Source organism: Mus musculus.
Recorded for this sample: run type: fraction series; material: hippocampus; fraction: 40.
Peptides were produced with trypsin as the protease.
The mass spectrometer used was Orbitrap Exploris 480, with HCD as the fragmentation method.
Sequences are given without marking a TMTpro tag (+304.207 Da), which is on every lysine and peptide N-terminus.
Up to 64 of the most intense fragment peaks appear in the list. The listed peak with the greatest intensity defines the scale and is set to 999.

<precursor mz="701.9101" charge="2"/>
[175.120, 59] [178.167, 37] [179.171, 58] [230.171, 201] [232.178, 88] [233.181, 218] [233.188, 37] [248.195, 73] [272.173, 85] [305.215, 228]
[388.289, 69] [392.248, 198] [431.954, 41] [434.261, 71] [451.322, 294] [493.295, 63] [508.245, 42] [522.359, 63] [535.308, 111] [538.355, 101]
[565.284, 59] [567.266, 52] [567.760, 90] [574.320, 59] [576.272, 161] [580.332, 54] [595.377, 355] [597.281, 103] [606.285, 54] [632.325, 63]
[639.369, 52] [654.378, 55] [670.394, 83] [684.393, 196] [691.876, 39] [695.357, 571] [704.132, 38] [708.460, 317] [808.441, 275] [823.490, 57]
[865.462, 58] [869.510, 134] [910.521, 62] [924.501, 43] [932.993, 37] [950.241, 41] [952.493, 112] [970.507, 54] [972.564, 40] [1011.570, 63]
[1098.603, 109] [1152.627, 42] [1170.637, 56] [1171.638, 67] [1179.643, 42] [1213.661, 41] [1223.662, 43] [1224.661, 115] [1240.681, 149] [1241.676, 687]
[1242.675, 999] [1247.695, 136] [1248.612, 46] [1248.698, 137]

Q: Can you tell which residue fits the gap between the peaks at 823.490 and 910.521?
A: Measured gap 87.031 versus residue mass 87.032: a match to serine (S).

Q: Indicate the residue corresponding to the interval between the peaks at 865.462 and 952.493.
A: Difference 87.031, in line with serine (S) (residue mass 87.032).

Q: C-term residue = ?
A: K, lysine.

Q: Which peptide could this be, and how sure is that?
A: STSDIGSK (99%)

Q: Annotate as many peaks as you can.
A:
* 305.22 = whole tag
* 392.25 = b1
* 451.32 = y1
* 493.30 = b2
* 538.36 = y2
* 580.33 = b3
* 595.38 = y3
* 695.36 = b4
* 708.46 = y4
* 808.44 = b5
* 823.49 = y5
* 865.46 = b6
* 910.52 = y6
* 924.50 = a7
* 952.49 = b7
* 1011.57 = y7